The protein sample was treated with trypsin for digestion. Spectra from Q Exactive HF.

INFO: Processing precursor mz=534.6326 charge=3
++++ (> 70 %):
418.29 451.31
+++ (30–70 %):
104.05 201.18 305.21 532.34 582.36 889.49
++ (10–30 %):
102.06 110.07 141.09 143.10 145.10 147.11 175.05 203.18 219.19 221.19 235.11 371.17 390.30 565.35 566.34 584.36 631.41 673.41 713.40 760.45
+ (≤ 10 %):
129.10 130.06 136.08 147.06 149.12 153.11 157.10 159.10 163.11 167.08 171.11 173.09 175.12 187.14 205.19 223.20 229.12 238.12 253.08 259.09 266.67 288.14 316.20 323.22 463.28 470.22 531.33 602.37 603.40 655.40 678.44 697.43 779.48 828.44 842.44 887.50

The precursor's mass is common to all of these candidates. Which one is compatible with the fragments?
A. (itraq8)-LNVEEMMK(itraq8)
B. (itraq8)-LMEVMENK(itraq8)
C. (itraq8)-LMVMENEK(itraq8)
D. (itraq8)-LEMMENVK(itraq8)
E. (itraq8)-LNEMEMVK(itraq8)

(itraq8)-LNVEEMMK(itraq8), candidate A. Matched b and y ions per candidate: 9 for A, 3 for B, 2 for C, 2 for D and 3 for E.

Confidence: very high
Marked peaks:
- y1, 451.31
- b1, 418.29
- b2, 532.34
- Imm-M, 104.05
- b5, 889.49
- y2, 582.36
- b3, 631.41
- Imm-E, 102.06
- b4, 760.45
- y3, 713.40
- a1, 390.30
- y4, 842.44
- int(EE), 259.09
- a3, 603.40
- int(VE), 229.12